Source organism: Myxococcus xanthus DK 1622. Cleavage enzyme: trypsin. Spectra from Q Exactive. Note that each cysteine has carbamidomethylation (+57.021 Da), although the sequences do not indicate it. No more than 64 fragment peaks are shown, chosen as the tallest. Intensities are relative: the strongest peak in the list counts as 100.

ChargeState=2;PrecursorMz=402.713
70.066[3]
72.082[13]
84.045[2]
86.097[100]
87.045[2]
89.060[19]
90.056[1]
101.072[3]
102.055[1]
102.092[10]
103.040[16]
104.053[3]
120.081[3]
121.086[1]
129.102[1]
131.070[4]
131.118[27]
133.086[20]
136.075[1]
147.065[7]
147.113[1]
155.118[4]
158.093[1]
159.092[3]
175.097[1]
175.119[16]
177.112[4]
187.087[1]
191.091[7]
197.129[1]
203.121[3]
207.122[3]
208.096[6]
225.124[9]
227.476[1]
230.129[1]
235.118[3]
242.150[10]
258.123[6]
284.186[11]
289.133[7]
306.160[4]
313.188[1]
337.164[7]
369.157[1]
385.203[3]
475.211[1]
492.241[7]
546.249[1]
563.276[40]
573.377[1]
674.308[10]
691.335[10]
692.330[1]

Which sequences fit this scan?
AAVAWMR
Chance of being right: 0.95
Other candidates: none close

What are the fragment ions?
72.082 = Imm-V, 104.053 = Imm-M, 158.093 = y1-NH3, 159.092 = Imm-W, 175.119 = y1, 242.150 = b3, 289.133 = y2-NH3, 306.160 = y2, 313.188 = b4, 475.211 = y3-NH3, 492.241 = y3, 546.249 = y4-NH3, 563.276 = y4

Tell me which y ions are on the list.
y1, y2, y3 and y4.

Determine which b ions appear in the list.
b3 and b4.

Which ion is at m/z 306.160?
m/z 306.160 represents y2, namely the last 2 residues (MR), charge 1+.